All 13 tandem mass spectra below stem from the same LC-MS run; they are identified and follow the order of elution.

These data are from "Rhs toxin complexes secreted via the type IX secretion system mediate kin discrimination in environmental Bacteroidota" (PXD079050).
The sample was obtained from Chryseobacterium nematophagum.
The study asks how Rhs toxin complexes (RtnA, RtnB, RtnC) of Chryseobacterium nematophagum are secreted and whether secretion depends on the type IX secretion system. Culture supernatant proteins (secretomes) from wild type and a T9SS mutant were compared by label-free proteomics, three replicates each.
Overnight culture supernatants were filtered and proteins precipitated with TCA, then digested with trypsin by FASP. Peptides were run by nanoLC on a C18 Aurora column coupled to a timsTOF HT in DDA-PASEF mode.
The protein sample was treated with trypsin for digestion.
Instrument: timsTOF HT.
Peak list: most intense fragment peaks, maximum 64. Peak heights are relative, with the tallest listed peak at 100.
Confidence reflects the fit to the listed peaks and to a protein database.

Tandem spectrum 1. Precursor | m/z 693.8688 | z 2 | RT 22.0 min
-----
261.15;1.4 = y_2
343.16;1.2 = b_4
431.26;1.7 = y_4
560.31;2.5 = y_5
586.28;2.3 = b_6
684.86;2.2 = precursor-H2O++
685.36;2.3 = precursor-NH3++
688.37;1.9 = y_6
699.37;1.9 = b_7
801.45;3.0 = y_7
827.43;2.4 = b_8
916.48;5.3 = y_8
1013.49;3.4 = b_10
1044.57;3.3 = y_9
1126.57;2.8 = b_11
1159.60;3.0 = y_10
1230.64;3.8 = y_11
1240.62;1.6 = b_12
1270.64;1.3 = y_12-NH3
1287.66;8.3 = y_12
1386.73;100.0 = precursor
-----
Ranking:
- VGADKDLQEGINK (very high)
Mods: none; Formula: C58H99N17O22; Precursor error: +5.8 ppm; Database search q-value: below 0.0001

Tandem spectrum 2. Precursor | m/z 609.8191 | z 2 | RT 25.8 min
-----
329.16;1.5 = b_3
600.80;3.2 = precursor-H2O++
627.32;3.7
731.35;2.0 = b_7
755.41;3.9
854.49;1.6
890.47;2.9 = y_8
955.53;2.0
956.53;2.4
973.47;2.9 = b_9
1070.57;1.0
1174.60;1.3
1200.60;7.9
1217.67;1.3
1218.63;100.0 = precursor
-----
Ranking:
- RGDGPTFIEAR (high)
Mods: none; Formula: C52H83N17O17; Precursor error: +6.9 ppm; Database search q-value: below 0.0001

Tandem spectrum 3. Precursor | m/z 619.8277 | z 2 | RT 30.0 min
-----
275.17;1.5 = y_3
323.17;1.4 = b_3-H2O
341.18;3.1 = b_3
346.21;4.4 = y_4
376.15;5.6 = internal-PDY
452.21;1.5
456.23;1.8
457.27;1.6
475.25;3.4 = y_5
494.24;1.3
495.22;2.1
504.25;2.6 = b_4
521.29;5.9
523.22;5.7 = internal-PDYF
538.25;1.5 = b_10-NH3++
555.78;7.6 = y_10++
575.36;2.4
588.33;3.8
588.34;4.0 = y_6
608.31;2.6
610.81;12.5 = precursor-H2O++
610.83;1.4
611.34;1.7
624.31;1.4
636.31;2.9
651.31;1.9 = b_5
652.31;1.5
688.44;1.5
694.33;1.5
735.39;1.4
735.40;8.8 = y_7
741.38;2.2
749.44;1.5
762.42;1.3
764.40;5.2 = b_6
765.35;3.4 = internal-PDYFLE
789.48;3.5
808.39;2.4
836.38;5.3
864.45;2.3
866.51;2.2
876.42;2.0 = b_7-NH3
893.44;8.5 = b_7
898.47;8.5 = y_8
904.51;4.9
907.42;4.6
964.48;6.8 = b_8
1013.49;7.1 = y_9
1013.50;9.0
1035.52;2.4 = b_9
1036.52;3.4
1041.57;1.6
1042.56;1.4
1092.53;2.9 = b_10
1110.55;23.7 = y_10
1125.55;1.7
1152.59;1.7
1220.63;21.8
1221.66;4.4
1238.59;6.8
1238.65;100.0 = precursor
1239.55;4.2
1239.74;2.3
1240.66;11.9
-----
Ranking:
- KPDYFLEAAGK (very high)
Mods: none; Formula: C58H87N13O17; Precursor error: +5.3 ppm; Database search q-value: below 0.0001

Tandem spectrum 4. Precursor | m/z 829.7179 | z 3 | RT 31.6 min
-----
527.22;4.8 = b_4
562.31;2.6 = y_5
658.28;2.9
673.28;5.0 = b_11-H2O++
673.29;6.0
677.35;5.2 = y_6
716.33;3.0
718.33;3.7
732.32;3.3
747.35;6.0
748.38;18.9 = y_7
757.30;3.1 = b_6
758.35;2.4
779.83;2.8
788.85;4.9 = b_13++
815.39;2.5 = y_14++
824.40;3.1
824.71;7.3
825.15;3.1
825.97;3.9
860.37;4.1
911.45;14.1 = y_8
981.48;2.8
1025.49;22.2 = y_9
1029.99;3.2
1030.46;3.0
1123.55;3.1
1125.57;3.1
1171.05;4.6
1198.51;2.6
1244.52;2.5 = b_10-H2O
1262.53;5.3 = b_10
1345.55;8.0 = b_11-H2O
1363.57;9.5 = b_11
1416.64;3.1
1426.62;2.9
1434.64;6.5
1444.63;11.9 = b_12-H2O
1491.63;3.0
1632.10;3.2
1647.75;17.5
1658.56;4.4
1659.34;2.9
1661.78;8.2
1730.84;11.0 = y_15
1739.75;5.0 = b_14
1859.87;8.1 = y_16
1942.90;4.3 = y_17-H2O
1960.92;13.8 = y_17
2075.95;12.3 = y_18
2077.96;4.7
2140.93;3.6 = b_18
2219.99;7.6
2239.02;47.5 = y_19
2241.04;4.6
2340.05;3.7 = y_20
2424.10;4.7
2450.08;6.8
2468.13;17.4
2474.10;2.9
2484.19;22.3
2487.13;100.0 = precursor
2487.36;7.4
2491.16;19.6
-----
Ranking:
- FTYDTETKEM[Oxidation]TVNYADNTSLK (very high)
Mods: oxidation on M10; Formula: C107H163N25O41S; Precursor error: +6.4 ppm; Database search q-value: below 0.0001

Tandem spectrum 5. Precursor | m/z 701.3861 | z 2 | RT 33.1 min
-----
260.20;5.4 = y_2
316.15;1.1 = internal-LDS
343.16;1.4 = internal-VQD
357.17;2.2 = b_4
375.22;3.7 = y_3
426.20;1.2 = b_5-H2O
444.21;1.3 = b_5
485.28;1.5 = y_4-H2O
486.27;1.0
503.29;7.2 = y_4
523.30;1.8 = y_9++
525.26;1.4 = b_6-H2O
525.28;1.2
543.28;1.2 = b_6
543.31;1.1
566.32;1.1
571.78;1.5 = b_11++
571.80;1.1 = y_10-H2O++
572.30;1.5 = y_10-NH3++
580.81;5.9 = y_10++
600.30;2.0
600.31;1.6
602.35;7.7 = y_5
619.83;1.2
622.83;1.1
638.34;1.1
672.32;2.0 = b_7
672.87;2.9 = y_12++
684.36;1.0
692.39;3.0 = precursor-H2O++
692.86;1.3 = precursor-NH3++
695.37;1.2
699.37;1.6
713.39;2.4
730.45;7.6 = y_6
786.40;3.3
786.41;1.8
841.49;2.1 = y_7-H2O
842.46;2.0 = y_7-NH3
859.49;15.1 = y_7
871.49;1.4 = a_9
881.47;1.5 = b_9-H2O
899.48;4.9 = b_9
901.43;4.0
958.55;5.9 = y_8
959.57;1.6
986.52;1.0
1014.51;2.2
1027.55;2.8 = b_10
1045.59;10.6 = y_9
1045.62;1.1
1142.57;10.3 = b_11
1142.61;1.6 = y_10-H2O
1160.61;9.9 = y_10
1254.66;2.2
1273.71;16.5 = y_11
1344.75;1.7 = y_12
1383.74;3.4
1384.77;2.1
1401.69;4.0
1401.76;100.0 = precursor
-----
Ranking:
- GALDSVEKVQDLK (very high)
Mods: none; Formula: C60H104N16O22; Precursor error: +4.7 ppm; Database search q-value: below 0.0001

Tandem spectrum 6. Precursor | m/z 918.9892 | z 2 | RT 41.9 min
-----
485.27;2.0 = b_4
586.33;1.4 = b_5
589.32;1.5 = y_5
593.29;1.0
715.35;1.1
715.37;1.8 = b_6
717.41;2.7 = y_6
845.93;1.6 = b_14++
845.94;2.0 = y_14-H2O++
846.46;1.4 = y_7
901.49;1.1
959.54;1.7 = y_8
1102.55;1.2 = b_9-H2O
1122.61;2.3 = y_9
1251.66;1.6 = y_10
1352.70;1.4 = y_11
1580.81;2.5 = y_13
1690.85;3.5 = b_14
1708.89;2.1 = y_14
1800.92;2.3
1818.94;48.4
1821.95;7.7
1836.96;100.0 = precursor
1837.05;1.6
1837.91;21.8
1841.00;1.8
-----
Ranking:
- QKDLTEYLEKLEEAK (high)
Mods: none; Formula: C81H133N19O29; Precursor error: +6.6 ppm; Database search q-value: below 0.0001

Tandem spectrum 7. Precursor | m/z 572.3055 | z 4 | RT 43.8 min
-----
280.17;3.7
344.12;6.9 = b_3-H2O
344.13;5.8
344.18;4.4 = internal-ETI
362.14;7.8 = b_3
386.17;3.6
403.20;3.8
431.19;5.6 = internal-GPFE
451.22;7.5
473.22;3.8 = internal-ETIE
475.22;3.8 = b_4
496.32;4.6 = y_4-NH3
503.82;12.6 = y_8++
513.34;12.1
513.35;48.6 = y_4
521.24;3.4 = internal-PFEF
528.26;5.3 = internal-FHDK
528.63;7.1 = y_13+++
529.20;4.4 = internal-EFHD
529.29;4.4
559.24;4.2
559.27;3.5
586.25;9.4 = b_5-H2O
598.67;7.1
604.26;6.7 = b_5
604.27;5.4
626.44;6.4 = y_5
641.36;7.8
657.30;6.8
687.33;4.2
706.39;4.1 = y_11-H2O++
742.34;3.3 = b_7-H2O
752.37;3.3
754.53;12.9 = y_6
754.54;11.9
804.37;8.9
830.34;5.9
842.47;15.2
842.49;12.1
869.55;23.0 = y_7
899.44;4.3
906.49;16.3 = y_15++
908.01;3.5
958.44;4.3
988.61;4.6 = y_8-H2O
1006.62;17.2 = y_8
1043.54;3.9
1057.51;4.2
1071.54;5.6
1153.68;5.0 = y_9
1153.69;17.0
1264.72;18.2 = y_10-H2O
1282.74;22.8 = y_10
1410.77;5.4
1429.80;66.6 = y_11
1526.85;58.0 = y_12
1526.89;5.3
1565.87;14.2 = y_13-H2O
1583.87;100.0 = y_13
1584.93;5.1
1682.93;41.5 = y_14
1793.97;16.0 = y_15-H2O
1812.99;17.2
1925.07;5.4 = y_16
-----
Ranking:
- METIEVGPFEFHDKIPLKR (very high)
Mods: none; Formula: C105H164N26O29S; Precursor error: +2.2 ppm; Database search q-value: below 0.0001

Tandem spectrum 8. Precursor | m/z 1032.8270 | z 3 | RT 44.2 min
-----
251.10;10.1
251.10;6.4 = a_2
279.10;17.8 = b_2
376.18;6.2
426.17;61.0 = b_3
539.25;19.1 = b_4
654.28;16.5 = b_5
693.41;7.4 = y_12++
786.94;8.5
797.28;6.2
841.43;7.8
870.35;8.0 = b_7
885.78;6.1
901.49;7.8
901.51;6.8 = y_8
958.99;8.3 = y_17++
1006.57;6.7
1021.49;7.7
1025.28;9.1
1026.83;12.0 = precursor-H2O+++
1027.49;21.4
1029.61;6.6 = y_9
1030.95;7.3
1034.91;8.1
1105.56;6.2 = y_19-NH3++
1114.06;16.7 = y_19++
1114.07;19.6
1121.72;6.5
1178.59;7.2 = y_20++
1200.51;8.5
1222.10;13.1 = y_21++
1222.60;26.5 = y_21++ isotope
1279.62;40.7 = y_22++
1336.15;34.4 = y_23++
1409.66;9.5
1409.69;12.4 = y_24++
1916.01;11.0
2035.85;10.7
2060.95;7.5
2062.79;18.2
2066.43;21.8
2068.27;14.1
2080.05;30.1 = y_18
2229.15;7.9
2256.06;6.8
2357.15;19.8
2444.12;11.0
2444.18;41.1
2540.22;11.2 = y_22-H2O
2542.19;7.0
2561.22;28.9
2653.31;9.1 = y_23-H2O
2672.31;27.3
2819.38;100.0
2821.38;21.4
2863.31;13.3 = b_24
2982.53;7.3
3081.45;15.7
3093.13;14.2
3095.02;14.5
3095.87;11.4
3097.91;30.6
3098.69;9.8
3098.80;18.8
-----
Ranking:
- DYFIDSEFYTDEGEKIDKPTQEVISK (high)
Mods: none; Formula: C139H206N30O50; Precursor error: +3.0 ppm; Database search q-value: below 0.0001

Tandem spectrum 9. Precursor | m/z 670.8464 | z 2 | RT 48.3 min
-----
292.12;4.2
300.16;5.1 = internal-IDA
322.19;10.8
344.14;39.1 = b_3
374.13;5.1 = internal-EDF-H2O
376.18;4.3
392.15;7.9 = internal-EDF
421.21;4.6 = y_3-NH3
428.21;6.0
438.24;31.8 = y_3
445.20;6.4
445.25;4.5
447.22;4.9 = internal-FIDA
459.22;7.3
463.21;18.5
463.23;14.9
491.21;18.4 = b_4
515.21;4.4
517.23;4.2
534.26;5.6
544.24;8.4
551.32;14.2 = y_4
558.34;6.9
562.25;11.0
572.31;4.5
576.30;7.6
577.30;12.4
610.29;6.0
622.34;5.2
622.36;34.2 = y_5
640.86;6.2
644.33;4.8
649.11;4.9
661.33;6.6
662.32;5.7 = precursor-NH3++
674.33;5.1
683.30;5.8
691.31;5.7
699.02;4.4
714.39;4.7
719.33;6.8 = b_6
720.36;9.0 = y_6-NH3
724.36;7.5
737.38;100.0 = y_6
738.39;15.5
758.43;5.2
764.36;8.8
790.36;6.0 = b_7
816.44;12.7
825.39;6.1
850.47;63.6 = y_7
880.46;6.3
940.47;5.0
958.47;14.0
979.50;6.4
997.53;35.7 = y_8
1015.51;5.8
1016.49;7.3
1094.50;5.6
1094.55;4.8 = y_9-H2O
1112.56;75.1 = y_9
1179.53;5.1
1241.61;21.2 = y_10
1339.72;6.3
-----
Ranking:
- VEDFIDALYQK (very high)
Mods: none; Formula: C62H93N13O20; Precursor error: +9.1 ppm; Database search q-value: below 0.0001

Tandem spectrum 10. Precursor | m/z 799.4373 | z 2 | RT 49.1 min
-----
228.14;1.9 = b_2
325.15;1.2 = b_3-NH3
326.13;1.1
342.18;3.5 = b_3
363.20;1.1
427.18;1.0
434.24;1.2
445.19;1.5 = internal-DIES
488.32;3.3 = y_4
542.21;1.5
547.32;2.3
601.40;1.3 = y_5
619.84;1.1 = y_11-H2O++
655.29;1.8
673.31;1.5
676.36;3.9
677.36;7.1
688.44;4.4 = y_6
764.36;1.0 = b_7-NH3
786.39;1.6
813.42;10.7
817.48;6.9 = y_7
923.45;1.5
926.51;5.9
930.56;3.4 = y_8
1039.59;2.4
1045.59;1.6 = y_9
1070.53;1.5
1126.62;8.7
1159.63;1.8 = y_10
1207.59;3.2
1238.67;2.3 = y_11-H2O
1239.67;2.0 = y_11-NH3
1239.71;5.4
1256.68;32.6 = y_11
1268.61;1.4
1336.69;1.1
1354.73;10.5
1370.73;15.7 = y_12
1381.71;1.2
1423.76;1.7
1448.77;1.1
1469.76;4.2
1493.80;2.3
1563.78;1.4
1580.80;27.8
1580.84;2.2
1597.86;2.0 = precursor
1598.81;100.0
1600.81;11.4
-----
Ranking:
- NLNPNDIESISILR (very high)
Mods: none; Formula: C68H116N20O24; Precursor error: +8.1 ppm; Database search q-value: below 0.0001

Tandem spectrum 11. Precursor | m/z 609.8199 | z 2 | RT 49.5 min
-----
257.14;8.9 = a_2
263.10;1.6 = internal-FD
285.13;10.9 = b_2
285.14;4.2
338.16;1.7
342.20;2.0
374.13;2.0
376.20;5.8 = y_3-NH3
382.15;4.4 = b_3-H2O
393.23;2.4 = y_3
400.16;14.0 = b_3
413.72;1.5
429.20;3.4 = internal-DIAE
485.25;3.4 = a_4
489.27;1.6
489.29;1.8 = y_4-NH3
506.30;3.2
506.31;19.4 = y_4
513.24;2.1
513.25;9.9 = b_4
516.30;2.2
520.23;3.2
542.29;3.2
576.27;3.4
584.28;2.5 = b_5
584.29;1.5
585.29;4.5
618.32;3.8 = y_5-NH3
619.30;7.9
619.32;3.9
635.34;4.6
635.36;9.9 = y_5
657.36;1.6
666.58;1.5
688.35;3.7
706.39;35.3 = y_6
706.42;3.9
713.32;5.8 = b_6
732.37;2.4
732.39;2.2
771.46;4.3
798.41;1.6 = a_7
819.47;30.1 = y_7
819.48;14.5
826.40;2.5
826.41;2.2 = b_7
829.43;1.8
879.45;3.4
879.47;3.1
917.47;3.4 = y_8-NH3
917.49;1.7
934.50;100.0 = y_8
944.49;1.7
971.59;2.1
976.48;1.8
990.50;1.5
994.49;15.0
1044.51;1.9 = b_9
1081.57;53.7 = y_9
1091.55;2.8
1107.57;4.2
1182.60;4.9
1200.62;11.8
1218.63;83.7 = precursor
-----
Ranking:
- HFDIAEIFAR (very high)
Mods: none; Formula: C57H83N15O15; Precursor error: +4.9 ppm; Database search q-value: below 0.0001

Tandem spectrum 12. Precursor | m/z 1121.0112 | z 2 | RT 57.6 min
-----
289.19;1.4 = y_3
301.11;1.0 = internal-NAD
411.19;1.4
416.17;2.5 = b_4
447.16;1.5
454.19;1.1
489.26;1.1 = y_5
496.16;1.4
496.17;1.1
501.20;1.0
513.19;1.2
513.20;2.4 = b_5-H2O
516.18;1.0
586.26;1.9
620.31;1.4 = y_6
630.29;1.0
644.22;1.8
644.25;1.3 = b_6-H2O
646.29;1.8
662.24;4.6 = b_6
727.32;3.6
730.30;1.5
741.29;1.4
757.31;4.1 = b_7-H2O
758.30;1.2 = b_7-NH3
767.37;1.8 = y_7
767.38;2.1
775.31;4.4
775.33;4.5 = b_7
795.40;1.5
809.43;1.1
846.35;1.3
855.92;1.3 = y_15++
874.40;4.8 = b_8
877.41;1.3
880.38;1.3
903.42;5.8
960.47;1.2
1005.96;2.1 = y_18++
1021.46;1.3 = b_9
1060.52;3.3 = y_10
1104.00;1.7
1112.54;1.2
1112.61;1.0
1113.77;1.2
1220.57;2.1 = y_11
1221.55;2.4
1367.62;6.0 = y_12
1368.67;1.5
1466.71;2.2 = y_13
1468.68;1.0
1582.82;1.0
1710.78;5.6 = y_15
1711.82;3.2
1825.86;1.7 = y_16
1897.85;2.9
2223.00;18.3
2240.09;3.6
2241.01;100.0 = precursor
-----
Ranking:
- ETNADMIVFC[Carbamidomethyl]GVHFMAEAAK (very high)
Mods: carbamidomethylation on C10; Formula: C97H149N25O30S3; Precursor error: +0.6 ppm; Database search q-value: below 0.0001

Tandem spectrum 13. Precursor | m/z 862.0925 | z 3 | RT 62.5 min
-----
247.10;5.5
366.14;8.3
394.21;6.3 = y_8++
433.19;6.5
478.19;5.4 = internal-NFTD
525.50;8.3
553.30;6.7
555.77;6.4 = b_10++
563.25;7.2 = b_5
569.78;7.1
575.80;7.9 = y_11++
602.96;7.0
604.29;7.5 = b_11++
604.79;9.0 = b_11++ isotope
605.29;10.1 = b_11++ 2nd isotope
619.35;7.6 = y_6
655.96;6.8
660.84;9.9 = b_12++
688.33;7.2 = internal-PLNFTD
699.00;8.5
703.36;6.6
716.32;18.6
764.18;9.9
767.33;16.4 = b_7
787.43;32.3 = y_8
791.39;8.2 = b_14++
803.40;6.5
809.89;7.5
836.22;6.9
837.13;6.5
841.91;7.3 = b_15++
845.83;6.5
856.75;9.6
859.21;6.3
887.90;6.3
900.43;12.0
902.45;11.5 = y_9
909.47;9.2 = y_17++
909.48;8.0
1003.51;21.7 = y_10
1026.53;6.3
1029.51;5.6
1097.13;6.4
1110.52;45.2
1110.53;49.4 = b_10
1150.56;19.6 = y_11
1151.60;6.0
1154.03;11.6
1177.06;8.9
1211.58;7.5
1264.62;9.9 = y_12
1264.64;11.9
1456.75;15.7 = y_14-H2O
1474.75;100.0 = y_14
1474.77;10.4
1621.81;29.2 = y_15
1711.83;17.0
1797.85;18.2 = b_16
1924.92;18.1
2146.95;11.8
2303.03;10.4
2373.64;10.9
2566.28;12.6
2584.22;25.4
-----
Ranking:
- DGDKFGFPVFPLNFTDPATGNISK (high)
Mods: none; Formula: C120H174N28O36; Precursor error: -3.4 ppm; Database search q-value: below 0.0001